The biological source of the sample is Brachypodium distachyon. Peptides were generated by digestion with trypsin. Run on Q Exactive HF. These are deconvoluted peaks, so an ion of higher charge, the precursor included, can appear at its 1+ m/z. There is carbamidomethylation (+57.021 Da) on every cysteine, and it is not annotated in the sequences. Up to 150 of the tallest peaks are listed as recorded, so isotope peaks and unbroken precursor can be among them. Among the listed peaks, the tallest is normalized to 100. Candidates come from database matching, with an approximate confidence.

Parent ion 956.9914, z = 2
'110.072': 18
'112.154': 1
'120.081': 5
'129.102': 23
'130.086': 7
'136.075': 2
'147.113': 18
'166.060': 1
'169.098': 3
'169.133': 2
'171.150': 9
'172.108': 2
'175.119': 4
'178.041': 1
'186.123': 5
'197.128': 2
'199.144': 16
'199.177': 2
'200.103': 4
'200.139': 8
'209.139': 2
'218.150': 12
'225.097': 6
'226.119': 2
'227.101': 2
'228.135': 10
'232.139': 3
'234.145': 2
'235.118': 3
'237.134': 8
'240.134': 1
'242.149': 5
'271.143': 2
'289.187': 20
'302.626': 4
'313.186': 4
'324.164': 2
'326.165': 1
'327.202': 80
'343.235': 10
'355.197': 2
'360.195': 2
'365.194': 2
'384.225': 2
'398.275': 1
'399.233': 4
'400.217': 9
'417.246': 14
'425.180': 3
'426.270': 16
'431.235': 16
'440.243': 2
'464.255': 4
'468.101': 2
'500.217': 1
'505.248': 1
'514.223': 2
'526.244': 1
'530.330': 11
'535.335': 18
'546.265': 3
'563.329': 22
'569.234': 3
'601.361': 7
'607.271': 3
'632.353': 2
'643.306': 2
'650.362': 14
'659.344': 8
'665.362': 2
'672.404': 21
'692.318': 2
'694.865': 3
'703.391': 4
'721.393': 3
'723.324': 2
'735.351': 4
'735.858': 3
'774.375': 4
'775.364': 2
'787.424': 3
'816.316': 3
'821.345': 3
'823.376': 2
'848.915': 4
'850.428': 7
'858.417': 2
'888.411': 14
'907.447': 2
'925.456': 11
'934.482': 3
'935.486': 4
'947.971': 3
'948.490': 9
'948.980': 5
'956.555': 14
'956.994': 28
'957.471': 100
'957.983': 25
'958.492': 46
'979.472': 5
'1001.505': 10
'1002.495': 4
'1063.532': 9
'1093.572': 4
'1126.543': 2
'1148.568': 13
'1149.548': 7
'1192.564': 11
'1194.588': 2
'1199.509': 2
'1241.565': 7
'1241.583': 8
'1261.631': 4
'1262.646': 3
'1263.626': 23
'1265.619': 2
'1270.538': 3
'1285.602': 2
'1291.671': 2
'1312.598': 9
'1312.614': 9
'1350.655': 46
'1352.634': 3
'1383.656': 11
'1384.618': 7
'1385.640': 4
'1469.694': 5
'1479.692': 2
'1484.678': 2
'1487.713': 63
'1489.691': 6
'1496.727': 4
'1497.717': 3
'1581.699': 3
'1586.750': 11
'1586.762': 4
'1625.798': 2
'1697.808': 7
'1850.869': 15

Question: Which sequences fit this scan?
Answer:
- VVQVHSAEEFDAALQAAK - high

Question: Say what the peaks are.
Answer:
110.072	imm. H
120.081	imm. F
129.102	y1-H2O
130.086	y1-NH3
147.113	y1
171.150	a2
172.108	internal QA-CO
199.144	b2
200.103	internal QA
200.139	y2-H2O
209.139	internal VH-CO
218.150	y2
225.097	internal HS
228.135	internal VQ
237.134	internal VH
242.149	internal LQ
289.187	y3
313.186	internal ALQ
324.164	internal VHS
327.202	b3
365.194	internal QVH
384.225	internal AALQ
398.275	a4
399.233	y4-H2O
400.217	y4-NH3
417.246	y4
425.180	internal HSAE
426.270	b4
530.330	y5
535.335	a5
563.329	b5
601.361	y6
632.353	b6-H2O
650.362	b6
672.404	y7
692.318	b13++
703.391	b7-H2O
721.393	b7
735.351	y14-H2O++
735.858	y14-H2O++ 13C
787.424	y8
848.915	y16-H2O++
850.428	b8
907.447	y17++
934.482	y9
947.971	parent-H2O++
948.490	parent-NH3++
956.994	parent++
979.472	b9
1063.532	y10
1126.543	b10
1192.564	y11
1241.583	b11
1263.626	y12
1312.614	b12
1350.655	y13
1383.656	b13
1469.694	y14-H2O
1479.692	b14-NH3
1487.713	y14
1496.727	b14
1586.762	y15
1697.808	y16-NH3